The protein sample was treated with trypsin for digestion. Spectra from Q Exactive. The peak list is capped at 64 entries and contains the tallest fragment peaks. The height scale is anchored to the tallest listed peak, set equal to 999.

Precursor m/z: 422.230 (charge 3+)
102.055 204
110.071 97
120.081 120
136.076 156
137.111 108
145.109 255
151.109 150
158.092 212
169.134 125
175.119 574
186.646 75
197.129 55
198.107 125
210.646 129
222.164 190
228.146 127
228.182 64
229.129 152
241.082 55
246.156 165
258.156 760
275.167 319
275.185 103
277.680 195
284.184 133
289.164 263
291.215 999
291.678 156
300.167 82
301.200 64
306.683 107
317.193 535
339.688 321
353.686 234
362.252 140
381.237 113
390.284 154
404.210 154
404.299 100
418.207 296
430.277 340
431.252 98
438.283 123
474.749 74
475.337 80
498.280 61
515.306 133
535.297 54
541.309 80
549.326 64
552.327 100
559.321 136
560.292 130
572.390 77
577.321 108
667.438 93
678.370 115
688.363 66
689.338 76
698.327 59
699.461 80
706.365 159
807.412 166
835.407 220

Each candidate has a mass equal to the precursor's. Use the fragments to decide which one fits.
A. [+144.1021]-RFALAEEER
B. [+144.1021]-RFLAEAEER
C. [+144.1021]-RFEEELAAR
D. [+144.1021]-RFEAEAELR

C, i.e. [+144.1021]-RFEEELAAR.

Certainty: high, 99%
Explained peaks: 102.055 is immonium E, 120.081 is immonium F, 145.109 is cleaved tag, 151.109 is b1(2+), 158.092 is y1-NH3, 175.119 is y1, 228.146 is y2-H2O, 229.129 is y2-NH3, 246.156 is y2, 289.164 is b3(2+), 300.167 is y3-NH3, 317.193 is y3, 353.686 is b4(2+), 418.207 is b5(2+), 430.277 is y4, 431.252 is b2-NH3, 474.749 is b6(2+), 541.309 is y5-H2O, 549.326 is a3, 559.321 is y5, 560.292 is b3-NH3, 577.321 is b3, 678.370 is a4, 688.363 is y6, 689.338 is b4-NH3, 706.365 is b4, 807.412 is a5, 835.407 is b5